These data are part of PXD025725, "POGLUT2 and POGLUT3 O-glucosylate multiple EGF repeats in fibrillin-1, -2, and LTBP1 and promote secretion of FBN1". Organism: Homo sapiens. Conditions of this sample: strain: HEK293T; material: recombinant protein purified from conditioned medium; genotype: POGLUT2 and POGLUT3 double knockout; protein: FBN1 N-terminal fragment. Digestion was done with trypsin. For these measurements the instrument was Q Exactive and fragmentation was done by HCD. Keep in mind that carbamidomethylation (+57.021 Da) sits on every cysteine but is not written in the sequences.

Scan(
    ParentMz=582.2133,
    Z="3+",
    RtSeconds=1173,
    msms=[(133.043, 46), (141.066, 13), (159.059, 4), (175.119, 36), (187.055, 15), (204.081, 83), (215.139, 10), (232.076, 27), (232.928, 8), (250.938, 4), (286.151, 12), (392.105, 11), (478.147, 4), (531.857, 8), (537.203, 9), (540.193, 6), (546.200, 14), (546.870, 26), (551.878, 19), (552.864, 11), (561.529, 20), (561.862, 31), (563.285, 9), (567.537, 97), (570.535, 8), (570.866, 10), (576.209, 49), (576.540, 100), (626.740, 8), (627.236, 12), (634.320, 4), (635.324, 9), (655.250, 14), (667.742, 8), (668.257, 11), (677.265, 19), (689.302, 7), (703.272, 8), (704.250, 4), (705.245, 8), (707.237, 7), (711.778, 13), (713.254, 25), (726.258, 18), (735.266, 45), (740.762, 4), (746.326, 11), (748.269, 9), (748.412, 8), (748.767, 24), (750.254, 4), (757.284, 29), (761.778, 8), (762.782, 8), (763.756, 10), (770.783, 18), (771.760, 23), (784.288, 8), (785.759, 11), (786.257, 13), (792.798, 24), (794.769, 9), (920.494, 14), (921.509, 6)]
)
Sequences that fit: no confident match
Observed mass: 1743.618 Da